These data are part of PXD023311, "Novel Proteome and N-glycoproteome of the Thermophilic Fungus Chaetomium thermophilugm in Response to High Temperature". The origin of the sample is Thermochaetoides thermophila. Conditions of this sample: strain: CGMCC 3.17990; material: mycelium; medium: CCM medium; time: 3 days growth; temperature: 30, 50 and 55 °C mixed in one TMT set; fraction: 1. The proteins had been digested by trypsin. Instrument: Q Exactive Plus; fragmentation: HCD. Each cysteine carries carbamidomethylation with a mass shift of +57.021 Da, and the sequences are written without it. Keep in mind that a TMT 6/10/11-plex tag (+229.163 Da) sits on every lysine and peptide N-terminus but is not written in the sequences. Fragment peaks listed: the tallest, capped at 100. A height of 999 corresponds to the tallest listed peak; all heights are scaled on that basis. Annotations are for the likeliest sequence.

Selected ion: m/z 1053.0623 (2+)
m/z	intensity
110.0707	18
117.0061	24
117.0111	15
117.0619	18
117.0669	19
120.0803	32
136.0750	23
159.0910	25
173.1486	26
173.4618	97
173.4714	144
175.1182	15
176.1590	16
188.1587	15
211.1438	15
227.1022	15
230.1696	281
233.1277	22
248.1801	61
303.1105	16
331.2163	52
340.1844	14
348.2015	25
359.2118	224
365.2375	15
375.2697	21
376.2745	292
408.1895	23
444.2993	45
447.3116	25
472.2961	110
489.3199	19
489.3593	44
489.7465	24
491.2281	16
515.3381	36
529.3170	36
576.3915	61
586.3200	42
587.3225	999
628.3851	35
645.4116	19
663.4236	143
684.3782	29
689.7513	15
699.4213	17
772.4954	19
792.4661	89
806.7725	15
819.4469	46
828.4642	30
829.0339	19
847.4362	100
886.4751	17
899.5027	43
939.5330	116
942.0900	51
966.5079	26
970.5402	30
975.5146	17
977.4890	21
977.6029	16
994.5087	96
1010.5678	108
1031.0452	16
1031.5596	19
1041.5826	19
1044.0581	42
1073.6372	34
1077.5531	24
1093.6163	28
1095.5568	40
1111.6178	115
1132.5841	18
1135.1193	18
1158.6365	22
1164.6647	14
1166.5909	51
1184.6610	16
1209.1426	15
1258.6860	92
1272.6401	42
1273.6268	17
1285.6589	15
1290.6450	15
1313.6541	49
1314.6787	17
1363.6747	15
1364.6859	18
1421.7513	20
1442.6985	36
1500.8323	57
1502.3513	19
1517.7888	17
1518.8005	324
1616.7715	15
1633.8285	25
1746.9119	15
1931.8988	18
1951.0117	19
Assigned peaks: 376.2745 y1+ +K | 489.3593 y2+ +I | 576.3915 y3+ +S | 663.4236 y4+ +S | 792.4661 y5+ +E | 939.5330 y6+ +F | 1010.5678 y7+ +A | 1111.6178 y8+ +T | 1258.6860 y9+ +F | 1421.7513 y10+ +Y | 1518.8005 y11+ +P | 1633.8285 y12+ +D | 1746.9119 y13+ +L | 359.2118 b1+ +E | 472.2961 b2+ +L | 587.3225 b3+ +D | 684.3782 b4+ +P | 847.4362 b5+ +Y | 994.5087 b6+ +F | 1095.5568 b7+ +T | 1166.5909 b8+ +A | 1313.6541 b9+ +F | 1442.6985 b10+ +E | 1616.7715 b12+ +SS | 645.4116 y4-H2O+ | 1093.6163 y8-H2O+ | 1077.5531 b7-H2O+ | 331.2163 a1+ | 444.2993 a2+ | 819.4469 a5+ | 966.5079 a6+ | 1285.6589 a9+ | 1044.0581 precursor-H2O++ | 408.1895 internal PYF | 120.0803 immonium F | 136.0750 immonium Y | 230.1696 whole tag
Peptide call: ELDPYFTAFESSIK
Confidence in the match: 99%
Mods: only the fixed ones; Chemical formula: C93[13C]8H151N17[15N]2O29; Matched intensity: 70%; Protein match: mRNA-capping enzyme subunit alpha (CTHT_0023020, G0S4P1); Organism: Chaetomium thermophilum; Precursor neutral mass: 2104.110 Da